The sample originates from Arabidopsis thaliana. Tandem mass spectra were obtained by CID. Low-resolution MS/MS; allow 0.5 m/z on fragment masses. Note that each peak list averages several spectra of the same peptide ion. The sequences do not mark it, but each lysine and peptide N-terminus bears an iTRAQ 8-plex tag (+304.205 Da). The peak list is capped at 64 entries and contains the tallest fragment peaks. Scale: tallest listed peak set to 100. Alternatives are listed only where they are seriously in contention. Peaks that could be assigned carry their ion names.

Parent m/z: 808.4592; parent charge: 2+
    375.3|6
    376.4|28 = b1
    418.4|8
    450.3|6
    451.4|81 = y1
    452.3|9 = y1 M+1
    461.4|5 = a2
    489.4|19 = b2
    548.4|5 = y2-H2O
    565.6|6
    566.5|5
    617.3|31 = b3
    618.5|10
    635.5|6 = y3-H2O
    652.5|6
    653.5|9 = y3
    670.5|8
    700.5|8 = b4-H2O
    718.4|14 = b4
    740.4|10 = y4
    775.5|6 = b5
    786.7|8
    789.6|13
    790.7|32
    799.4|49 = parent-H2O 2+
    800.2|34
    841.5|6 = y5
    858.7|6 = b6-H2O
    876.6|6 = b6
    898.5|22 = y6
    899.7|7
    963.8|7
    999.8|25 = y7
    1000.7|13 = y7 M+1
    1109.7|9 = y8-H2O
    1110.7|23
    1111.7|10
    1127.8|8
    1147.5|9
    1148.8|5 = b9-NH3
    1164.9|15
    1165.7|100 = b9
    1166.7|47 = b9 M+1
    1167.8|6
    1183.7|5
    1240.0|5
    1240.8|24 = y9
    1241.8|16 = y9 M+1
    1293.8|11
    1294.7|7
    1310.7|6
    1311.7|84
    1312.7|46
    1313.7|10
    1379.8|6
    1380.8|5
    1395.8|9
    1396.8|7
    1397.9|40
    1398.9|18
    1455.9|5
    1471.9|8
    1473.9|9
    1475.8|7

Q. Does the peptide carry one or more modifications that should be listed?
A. No reportable modification.

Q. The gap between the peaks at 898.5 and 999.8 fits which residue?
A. The gap amounts to 101.3; the matching residue is threonine (T) at residue mass 101.0.

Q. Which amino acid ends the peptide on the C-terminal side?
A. Lysine, symbol K.

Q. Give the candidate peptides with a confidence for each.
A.
- ALQTGTSSDK [99%]